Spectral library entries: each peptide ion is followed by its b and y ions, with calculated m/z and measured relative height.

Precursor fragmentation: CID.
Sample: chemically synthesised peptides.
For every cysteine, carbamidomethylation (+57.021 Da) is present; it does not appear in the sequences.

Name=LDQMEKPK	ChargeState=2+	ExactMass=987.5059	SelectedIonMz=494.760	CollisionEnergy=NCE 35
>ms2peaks
147.113  18% y1
229.118  14% b2
244.166  15% y2
251.155  3% y4²⁺
316.675  1% y5²⁺
357.177  19% b3
372.261  49% y3
373.181  24% b6²⁺
380.705  7% y6²⁺
421.707  9% b7²⁺
438.218  100% y7²⁺
488.217  32% b4
501.303  2% y4
617.260  100% b5
632.344  74% y5
745.355  16% b6
760.402  50% y6
842.408  65% b7
875.429  20% y7
END

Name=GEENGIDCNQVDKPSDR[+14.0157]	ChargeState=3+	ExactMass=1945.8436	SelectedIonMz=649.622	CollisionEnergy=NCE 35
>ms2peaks
187.071  2% b2
308.674  3% y5²⁺
316.114  3% b3
366.188  2% y6²⁺
415.722  2% y7²⁺
430.157  3% b4
479.751  2% y8²⁺
487.178  2% b5
488.246  6% y4
536.773  6% y9²⁺
600.262  5% b6
616.341  17% y5
616.788  12% y10²⁺
674.302  100% y11²⁺
715.289  2% b7
731.368  20% y6
759.354  40% y13²⁺
816.376  45% y14²⁺
880.897  25% y15²⁺
END

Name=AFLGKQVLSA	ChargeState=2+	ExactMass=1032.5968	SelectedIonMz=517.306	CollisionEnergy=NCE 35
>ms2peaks
177.087  26% y2
219.113  17% b2
290.171  10% y3
332.197  12% b3
372.724  4% b7²⁺
389.239  5% y4
408.253  56% y8²⁺
429.266  24% b8²⁺
472.782  88% b9²⁺
481.787  10% y9²⁺
645.393  7% y6
702.414  35% y7
744.440  31% b7
815.499  31% y8
857.524  100% b8
944.556  1% b9
END

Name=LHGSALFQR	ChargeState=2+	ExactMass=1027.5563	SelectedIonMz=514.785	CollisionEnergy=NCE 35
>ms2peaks
175.119  11% y1
251.150  55% b2
290.166  1% b6²⁺
303.178  5% y2
308.172  11% b3
395.204  2% b4
427.730  1% b8²⁺
450.246  8% y3
458.243  50% y8²⁺
466.241  5% b5
563.330  5% y4
579.325  4% b6
634.367  6% y5
721.399  9% y6
726.393  2% b7
778.421  100% y7
854.452  5% b8
END

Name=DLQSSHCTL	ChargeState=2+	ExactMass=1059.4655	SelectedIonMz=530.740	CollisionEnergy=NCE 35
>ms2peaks
229.118  23% b2
233.150  5% y2
357.177  21% b3
393.180  9% y3
414.669  3% b7²⁺
416.685  77% y7²⁺
444.209  13% b4
465.193  57% b8²⁺
473.227  30% y8²⁺
617.271  21% y5
668.300  11% b6
704.303  100% y6
828.331  10% b7
832.362  43% y7
929.378  64% b8
END

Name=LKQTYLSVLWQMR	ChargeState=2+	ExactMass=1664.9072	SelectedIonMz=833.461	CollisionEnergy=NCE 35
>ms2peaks
242.186  8% b2
306.159  11% y2
370.245  20% b3
374.224  6% b6²⁺
416.729  8% y6²⁺
417.740  6% b7²⁺
434.218  28% y3
460.245  12% y7²⁺
471.293  11% b4
598.318  8% y9²⁺
620.297  86% y4
634.356  42% b5
648.842  5% y10²⁺
680.885  5% b11²⁺
712.871  3% y11²⁺
733.381  84% y5
746.405  8% b12²⁺
747.440  52% b6
776.919  19% y12²⁺
919.482  100% y7
933.540  42% b8
1032.566  100% y8
1046.625  48% b9
1195.629  41% y9
1232.704  23% b10
1296.677  47% y10
1360.762  9% b11
1424.735  48% y11
1491.803  9% b12
END

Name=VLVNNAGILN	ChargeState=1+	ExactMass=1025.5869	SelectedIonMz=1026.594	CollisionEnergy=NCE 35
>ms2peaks
487.287  6% y5
540.314  10% b5
601.330  10% y6
611.351  16% b6
668.373  6% b7
715.373  20% y7
781.457  58% b8
814.442  16% y8
894.541  100% b9
927.526  4% y9
END

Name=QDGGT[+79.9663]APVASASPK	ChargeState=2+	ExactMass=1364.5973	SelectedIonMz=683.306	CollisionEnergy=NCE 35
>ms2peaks
244.093  10% b2
301.114  2% b3
331.198  13% y3
358.136  2% b4
378.716  1% y8²⁺
402.235  6% y4
414.235  2% y9²⁺
489.267  23% y5
504.742  1% y10²⁺
533.252  5% y11²⁺
539.150  2% b5
560.304  31% y6
561.763  9% y12²⁺
610.187  6% b6
619.277  7% y13²⁺
659.372  7% y7
756.425  100% y8
806.308  1% b8
827.462  19% y9
964.377  2% b10
1008.476  6% y10
1065.498  2% y11
1122.446  7% b12
1219.499  2% b13
1237.546  1% y13
END

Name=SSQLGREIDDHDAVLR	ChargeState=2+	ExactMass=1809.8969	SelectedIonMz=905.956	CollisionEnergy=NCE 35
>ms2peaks
387.271  2% y3
436.235  2% b8²⁺
458.309  40% y4
470.728  5% y8²⁺
473.235  1% b5
573.336  3% y5
591.791  1% y10²⁺
629.337  4% b6
677.305  7% b12²⁺
698.352  2% y12²⁺
710.394  83% y6
712.824  10% b13²⁺
754.894  4% y13²⁺
758.379  5% b7
762.358  8% b14²⁺
818.924  7% y14²⁺
825.421  56% y7
862.440  5% y15²⁺
871.463  3% b8
940.448  2% y8
986.490  78% b9
1053.532  4% y9
1101.517  100% b10
1182.575  5% y10
1238.576  4% b11
1353.603  38% b12
1523.708  2% b14
1636.792  6% b15
END

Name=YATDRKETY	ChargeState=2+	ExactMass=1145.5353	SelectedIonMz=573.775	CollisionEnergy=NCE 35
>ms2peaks
182.081  14% y1
235.108  20% b2
283.129  25% y2
336.155  7% b3
348.687  10% y5²⁺
406.201  4% y6²⁺
412.171  4% y3
432.714  20% b7²⁺
451.182  22% b4
456.725  64% y7²⁺
483.238  100% b8²⁺
492.243  83% y8²⁺
540.266  12% y4
607.283  10% b5
696.367  40% y5
735.378  26% b6
811.394  19% y6
864.421  36% b7
912.442  37% y7
965.469  10% b8
983.479  14% y8
END

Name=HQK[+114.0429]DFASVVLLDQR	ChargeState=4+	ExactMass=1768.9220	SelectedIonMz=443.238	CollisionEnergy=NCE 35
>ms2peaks
209.606  2% y3²⁺
257.458  2% b5³⁺
266.125  21% b2
303.178  11% y2
312.148  1% b4²⁺
322.690  15% y5²⁺
372.224  3% y6²⁺
376.193  8% b9³⁺
385.683  2% b5²⁺
413.888  19% b10³⁺
418.204  52% y3
421.201  3% b6²⁺
421.758  2% y7²⁺
451.582  10% b11³⁺
489.925  3% b12³⁺
500.793  2% y9²⁺
514.251  21% b8²⁺
531.289  36% y4
532.611  11% b13³⁺
563.786  57% b9²⁺
620.328  100% b10²⁺
644.373  11% y5
676.870  3% b11²⁺
END

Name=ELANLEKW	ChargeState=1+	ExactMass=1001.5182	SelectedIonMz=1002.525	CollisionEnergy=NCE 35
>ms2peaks
314.171  100% b3
333.192  15% y2
670.341  20% b6
689.362  22% y5
798.436  18% b7
END

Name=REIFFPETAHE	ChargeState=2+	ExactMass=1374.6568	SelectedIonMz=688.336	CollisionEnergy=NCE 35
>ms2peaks
285.119  56% y2
286.151  9% b2
356.156  15% y3
399.235  5% b3
415.688  2% y7²⁺
457.204  21% y4
460.237  1% b7²⁺
510.761  6% b8²⁺
546.303  25% b4
586.247  2% y5
614.809  87% b10²⁺
683.299  10% y6
693.372  27% b5
790.425  2% b6
830.368  11% y7
919.467  32% b7
977.436  7% y8
1020.515  16% b8
1090.520  4% y9
1091.552  100% b9
1219.563  3% y10
END

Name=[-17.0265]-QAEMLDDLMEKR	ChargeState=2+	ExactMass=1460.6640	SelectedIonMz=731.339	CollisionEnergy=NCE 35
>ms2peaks
303.214  26% y2
312.119  43% b3
396.208  6% y6²⁺
432.257  15% y3
443.159  40% b4
453.721  5% y7²⁺
510.263  17% y8²⁺
556.244  22% b5
563.297  28% y4
575.783  24% y9²⁺
640.305  8% y10²⁺
644.283  2% b11²⁺
671.271  8% b6
675.823  3% y11²⁺
676.381  54% y5
786.297  17% b7
791.408  69% y6
899.382  12% b8
906.435  100% y7
1019.519  39% y8
1030.422  3% b9
1150.559  5% y9
1159.465  1% b10
1287.560  1% b11
END